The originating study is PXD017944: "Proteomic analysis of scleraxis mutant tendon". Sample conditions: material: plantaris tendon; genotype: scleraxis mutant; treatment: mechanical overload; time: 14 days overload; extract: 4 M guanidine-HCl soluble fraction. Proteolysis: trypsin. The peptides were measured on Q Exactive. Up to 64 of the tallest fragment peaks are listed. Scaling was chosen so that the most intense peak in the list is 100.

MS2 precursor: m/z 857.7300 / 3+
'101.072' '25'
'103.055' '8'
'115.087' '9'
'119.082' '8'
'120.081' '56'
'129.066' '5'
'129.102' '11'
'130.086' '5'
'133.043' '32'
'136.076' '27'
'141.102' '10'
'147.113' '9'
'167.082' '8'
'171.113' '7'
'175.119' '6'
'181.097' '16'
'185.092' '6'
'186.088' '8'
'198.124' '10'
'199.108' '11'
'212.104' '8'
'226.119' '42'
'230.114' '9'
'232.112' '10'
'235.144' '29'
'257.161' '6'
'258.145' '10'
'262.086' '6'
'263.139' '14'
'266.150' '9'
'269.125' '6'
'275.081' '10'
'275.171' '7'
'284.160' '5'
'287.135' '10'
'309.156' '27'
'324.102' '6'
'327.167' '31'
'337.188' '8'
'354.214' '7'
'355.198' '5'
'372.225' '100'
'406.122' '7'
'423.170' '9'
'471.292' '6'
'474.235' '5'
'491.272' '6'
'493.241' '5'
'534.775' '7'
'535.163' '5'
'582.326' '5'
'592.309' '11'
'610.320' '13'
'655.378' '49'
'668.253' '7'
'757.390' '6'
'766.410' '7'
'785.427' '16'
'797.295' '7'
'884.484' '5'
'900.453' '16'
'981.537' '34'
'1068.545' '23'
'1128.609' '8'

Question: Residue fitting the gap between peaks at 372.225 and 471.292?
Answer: The gap amounts to 99.067; the matching residue is valine (V) at residue mass 99.068.

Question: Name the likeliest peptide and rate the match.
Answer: VYC[Carbamidomethyl]NMETGQTC[Carbamidomethyl]VFPTQPSVPQK - confident, 99%

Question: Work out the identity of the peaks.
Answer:
mz,ion
372.225,y3
120.081,imm. F
655.378,y6
226.119,internal-QP
981.537,y9
133.043,imm. C(cam)
327.167,internal-PTQ
235.144,a2
136.076,imm. Y
309.156,internal-PTQ-H2O
101.072,imm. Q
181.097,internal-PT-H2O
263.139,b2
610.320,internal-PTQPSV
129.102,y1-H2O
199.108,internal-PT
198.124,internal-QP-CO
287.135,internal-TGQ
275.081,internal-C[Carbamidomethyl]N
258.145,y2-NH3
423.170,b3
147.113,y1
266.150,internal-PSV-H2O
230.114,internal-QT
212.104,internal-QT-H2O
167.082,internal-PS-H2O
186.088,internal-GQ
1128.609,y10
668.253,b5
171.113,internal-PT-CO
354.214,y3-H2O
766.410,y7-NH3
406.122,internal-C[Carbamidomethyl]NM
275.171,y2
797.295,b6
269.125,internal-TGQ-H2O
491.272,y9(2+)
471.292,y4
324.102,internal-YC[Carbamidomethyl]
257.161,y2-H2O
185.092,internal-PS
262.086,internal-TC[Carbamidomethyl]
130.086,y1-NH3
284.160,internal-PSV
535.163,internal-C[Carbamidomethyl]NME
474.235,internal-FPTQ
355.198,y3-NH3
884.484,y8

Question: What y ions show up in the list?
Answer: y1, y2, y3, y4, y6, y8, y9 and y10.

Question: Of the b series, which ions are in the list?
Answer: b2, b3, b5 and b6.